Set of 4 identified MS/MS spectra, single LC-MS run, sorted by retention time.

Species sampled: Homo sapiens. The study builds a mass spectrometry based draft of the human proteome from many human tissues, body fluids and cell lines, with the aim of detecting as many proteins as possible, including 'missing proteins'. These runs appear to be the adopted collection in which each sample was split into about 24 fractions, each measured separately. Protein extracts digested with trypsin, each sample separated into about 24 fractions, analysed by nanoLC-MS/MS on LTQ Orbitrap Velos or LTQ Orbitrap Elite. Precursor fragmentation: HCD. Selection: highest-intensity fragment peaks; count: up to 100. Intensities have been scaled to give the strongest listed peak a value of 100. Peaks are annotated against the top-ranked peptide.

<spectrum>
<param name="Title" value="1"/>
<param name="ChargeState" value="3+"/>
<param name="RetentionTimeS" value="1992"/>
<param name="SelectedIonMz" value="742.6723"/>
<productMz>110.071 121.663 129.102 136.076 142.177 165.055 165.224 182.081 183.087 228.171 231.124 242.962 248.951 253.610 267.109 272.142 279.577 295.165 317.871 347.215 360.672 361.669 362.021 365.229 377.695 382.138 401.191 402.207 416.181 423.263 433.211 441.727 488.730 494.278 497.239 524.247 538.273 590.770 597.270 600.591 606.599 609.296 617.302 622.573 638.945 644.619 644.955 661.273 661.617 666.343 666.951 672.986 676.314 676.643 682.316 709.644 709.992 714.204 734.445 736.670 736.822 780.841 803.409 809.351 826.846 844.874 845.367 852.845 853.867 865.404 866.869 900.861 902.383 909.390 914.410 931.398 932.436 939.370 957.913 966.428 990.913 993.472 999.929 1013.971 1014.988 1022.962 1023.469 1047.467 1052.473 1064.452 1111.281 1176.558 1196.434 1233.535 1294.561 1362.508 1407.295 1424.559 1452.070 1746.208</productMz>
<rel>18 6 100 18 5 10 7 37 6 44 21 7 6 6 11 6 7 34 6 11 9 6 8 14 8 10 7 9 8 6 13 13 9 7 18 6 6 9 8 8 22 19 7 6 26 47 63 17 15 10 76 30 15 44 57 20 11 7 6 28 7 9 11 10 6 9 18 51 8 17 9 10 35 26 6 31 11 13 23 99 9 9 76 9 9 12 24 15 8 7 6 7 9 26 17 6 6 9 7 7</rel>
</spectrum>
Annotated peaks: 110.071: imm(H); 136.076: imm(Y); 182.081: y1; 228.171: b2; 267.109: internal-HE; 295.165: y2; 347.215: b3-H2O; 360.672: b6-NH3++; 365.229: b3; 382.138: internal-HED; 402.207: y6++; 423.263: y3; 433.211: b7++; 488.730: b8-NH3++; 494.278: b4; 497.239: b8++; 524.247: y8++; 609.296: b5; 666.343: y5; 666.951: y16+++; 736.670: parent-H2O+++; 736.822: y12-NH3++; 780.841: b13++; 803.409: y6; 809.351: y13++; 844.874: b14++; 865.404: b7; 866.869: y14++; 902.383: b15++; 931.398: y15++; 932.436: y7; 957.913: b16-NH3++; 966.428: b16++; 990.913: y16-H2O++; 993.472: b8; 999.929: y16++; 1013.971: b17-H2O++; 1022.962: b17++; 1023.469: b17++ isotope; 1047.467: y8; 1233.535: y10; 1294.561: b11
Suggested sequence: VKHEDQQQGEDEHQDKIY
Chance of being right: 99%
Not ruled out: nothing close
Elemental formula: C93H140N28O36 | Calculated monoisotopic mass: 2224.9985 Da | Intensity explained: 50% | Residues the ladder does not order: V1-K2, G9-E10

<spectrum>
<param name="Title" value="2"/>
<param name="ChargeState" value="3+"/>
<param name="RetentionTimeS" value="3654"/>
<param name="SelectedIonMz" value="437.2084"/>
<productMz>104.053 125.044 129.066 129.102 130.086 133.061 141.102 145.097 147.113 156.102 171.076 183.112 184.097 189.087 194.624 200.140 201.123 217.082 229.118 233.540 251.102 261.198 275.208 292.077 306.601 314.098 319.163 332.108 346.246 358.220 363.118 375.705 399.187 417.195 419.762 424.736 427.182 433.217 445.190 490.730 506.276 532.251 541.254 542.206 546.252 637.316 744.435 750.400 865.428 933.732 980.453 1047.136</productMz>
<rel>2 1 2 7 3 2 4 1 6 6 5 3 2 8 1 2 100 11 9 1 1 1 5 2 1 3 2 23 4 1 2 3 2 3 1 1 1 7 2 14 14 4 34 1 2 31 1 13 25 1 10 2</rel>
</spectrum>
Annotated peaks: 104.053: imm(M); 129.102: y1-H2O; 130.086: y1-NH3; 147.113: y1; 189.087: internal-TD-CO; 200.140: internal-AK; 201.123: a2; 217.082: internal-TD; 229.118: b2; 275.208: y2; 292.077: internal-MC(+57.02); 314.098: internal-TDD-H2O; 319.163: y5++; 332.108: internal-TDD; 346.246: y3; 363.118: internal-MC(+57.02)A; 375.705: y6++; 417.195: a4; 427.182: b4-H2O; 433.217: y7++; 445.190: b4; 490.730: y8++; 506.276: y4; 532.251: y9-H2O++; 541.254: y9++; 542.206: b5-H2O; 637.316: y5; 750.400: y6; 865.428: y7; 980.453: y8
Suggested sequence: DITDDIMC(+57.02)AKK
Chance of being right: 99%
Not ruled out: nothing close
Elemental formula: C53H92N14O20S2 | Calculated monoisotopic mass: 1308.6054 Da | Intensity explained: 89% | Residues the ladder does not order: D1-I2

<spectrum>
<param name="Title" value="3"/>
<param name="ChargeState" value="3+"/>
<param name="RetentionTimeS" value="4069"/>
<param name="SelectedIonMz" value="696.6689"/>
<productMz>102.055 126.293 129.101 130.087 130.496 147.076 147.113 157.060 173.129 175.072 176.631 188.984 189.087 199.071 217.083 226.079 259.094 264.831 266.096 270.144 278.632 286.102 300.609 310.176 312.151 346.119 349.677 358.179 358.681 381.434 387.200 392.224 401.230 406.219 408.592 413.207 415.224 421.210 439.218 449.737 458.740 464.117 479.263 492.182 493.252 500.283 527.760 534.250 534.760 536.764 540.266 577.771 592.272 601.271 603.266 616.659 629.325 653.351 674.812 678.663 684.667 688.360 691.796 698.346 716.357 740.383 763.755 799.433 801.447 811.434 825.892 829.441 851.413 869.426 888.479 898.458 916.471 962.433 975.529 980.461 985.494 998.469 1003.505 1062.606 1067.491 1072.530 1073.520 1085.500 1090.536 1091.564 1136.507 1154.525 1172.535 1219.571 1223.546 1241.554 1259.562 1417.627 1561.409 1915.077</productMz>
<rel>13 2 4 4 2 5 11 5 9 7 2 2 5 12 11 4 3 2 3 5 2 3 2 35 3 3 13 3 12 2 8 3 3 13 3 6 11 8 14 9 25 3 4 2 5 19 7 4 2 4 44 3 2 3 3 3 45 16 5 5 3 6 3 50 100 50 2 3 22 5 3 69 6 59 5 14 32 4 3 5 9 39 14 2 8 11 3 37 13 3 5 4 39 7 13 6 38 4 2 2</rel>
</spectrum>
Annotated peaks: 102.055: imm(E); 129.101: y1-H2O; 130.087: y1-NH3; 147.076: y2-NH3++; 147.113: y1; 157.060: internal-SS-H2O; 175.072: internal-SS; 189.087: internal-ES-CO; 199.071: internal-ES-H2O; 217.083: internal-ES; 259.094: internal-EE; 310.176: y2; 349.677: b6-H2O++; 358.681: b6++; 387.200: b3; 406.219: b7-H2O++; 415.224: b7++; 421.210: y3-H2O; 439.218: y3; 449.737: b8-H2O++; 458.740: b8++; 493.252: b9-H2O++; 500.283: b4; 534.250: y9-H2O++; 536.764: b10-H2O++; 540.266: y4; 629.325: b5; 653.351: y5; 674.812: b12++; 688.360: a6; 698.346: b6-H2O; 716.357: b6; 740.383: y6; 801.447: a7; 811.434: b7-H2O; 829.441: b7; 851.413: y15++; 869.426: y7; 888.479: a8; 898.458: b8-H2O; 916.471: b8; 980.461: y8-H2O; 985.494: b9-H2O; 998.469: y8; 1003.505: b9; 1067.491: y9-H2O; 1072.530: b10-H2O; 1073.520: b10-NH3; 1085.500: y9; 1090.536: b10; 1154.525: y10-H2O; 1172.535: y10; 1219.571: b11; 1241.554: y11-H2O; 1259.562: y11
Suggested sequence: RETIESLSSSEESITEYK
Chance of being right: 99%
Not ruled out: nothing close
Elemental formula: C87H142N22O37 | Calculated monoisotopic mass: 2086.9906 Da | Intensity explained: 87% | Residues the ladder does not order: R1-T3

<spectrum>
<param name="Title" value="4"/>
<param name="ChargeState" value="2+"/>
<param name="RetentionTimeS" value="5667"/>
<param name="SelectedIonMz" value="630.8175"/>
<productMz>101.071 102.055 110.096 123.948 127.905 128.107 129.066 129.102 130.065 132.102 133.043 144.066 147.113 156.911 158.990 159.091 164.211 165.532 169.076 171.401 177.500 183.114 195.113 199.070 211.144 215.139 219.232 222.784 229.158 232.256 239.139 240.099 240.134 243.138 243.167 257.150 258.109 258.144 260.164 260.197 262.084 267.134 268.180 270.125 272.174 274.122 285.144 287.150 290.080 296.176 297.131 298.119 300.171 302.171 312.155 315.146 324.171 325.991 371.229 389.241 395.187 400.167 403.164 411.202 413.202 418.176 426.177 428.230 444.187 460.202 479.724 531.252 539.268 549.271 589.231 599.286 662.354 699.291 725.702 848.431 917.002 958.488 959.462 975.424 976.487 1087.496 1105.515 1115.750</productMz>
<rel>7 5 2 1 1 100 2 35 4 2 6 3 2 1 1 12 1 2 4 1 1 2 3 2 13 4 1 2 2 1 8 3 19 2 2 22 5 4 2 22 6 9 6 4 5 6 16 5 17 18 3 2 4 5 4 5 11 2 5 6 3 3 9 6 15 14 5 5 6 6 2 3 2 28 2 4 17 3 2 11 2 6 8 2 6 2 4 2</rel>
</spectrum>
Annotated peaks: 101.071: imm(Q); 102.055: imm(E); 128.107: a1; 132.102: y1; 133.043: imm(C(cam)); 159.091: imm(W); 240.099: internal-EQ-H2O; 240.134: internal-EK-H2O; 243.167: y2-NH3; 257.150: a2; 258.109: internal-EQ; 258.144: internal-EK; 260.197: y2; 262.084: internal-C(+57.02)E-CO; 267.134: b2-H2O; 272.174: internal-WL-CO; 274.122: internal-LC(+57.02); 285.144: b2; 287.150: internal-QW-CO; 290.080: internal-C(+57.02)E; 300.171: internal-WL; 315.146: internal-QW; 371.229: y3-H2O; 389.241: y3; 395.187: b3-H2O; 400.167: internal-C(+57.02)EK-H2O; 403.164: internal-LC(+57.02)E; 413.202: b3; 418.176: internal-C(+57.02)EK; 426.177: internal-EQW-H2O; 428.230: internal-QWL; 444.187: internal-EQW; 460.202: internal-WLC(+57.02); 531.252: y4-H2O; 549.271: y4; 599.286: b4; 662.354: y5; 848.431: y6; 958.488: y7-H2O; 959.462: y7-NH3; 976.487: y7
Suggested sequence: (+42.01)-LEQWLC(+57.02)EKL
Chance of being right: 99%
Not ruled out: nothing close
Elemental formula: C57H89N13O17S | Calculated monoisotopic mass: 1259.6220 Da | Intensity explained: 70% | Residues the ladder does not order: L1-E2